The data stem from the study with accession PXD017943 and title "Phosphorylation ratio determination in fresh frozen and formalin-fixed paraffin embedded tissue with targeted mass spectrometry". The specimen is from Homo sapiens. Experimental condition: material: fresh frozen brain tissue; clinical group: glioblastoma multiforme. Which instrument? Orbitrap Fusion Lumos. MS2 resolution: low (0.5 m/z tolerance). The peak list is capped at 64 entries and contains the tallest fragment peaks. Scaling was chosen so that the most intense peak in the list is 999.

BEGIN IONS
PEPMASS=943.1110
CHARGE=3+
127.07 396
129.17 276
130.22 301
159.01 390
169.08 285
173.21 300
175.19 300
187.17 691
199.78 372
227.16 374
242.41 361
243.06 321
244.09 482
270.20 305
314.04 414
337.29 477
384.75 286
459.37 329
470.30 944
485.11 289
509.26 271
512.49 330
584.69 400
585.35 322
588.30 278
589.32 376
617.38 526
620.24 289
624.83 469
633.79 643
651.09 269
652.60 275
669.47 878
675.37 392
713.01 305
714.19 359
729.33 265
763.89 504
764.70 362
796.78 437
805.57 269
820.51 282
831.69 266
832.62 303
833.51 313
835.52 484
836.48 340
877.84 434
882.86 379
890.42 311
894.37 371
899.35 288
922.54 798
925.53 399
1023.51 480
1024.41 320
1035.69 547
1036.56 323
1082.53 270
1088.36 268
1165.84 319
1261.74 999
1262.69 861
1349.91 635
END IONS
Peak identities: 175.19 -> y1, 835.52 -> y7, 922.54 -> y8, 1035.69 -> y9, 1261.74 -> y11, 270.20 -> b2, 470.30 -> b4, 1023.51 -> b9, 512.49 -> b9(2+), 633.79 -> b12(2+), 669.47 -> b13(2+), 832.62 -> b17(2+), 925.53 -> b9-H3PO4, 620.24 -> b13-H3PO4(2+), 129.17 -> a1, 1024.41 -> b9 isotope, 1036.56 -> y9 isotope, 1262.69 -> y11 isotope
Sequence: RLSLES[Phospho]EGAGEGAAASPELSALEEAFR
Confidence in the match: 90%
Not ruled out: RLS[Phospho]LESEGAGEGAAASPELSALEEAFR (prob. 10%)
The peaks do not settle the modification site.
Molecular formula: C116H188N33O47P | Matched intensity: 36% | Protein match: Tubulin polymerization-promoting protein (TPPP, O94811) | Protein's organism: Homo sapiens | Order not shown by the fragments: R1-L2, S3-L4, E5-A9, G10-G12, A14-S16, A21-F26